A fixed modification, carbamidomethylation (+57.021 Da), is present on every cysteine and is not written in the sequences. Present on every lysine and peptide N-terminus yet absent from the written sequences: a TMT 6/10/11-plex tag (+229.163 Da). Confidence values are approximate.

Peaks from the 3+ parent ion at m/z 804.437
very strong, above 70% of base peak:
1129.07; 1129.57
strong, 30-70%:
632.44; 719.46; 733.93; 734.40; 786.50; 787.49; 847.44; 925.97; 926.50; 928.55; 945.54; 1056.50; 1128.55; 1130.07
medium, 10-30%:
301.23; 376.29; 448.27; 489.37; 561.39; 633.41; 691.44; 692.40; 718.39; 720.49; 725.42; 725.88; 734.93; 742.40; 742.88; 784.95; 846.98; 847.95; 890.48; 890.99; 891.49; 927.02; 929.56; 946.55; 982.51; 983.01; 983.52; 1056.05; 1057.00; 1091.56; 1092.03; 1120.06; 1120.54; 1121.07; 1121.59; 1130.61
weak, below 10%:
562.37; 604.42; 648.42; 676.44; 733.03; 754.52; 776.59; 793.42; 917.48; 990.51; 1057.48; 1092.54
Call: AFLASPEHMNRPINGNGK, firm, 99%
Modified residues: only the fixed ones
Share of listed intensity explained: 37%
Protein match: Glutathione S-transferase P (GSTP1, P28801)
Location: 192-209
Residues whose order the peaks leave open: P6-E7, H8-R11, P12-I13, G15-N16
Ion assignments: y11++ = 733.93, y7 = 928.55, y17++ = 1056.50, b7 = 945.54, b4 = 632.44, y15++ = 925.97, b5 = 719.46, y13++ = 846.98, b3 = 561.39, y14++ = 890.48, y16++ = 982.51, b7 isotope = 946.55, b2 = 448.27, y1 = 376.29, y7 isotope = 929.56, b11++ = 742.40, b5 isotope = 720.49, a5 = 691.44, y5 = 718.39, b4 isotope = 633.41, b1 = 301.23, b16++ = 990.51, y4 = 604.42, b3 isotope = 562.37

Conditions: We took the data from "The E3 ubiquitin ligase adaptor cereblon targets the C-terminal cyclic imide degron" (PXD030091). The study covers Homo sapiens and Bos taurus. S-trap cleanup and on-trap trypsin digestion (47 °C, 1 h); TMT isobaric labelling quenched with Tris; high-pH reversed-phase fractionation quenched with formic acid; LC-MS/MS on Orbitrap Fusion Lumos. Recorded for this sample: material: eye lens; extract: tryptic peptides, high-pH reversed-phase fraction; fraction: 4. The digest was prepared with trypsin. Precursors were fragmented using CID; instrument: Orbitrap Fusion Lumos. Fragment tolerance: 0.5 m/z.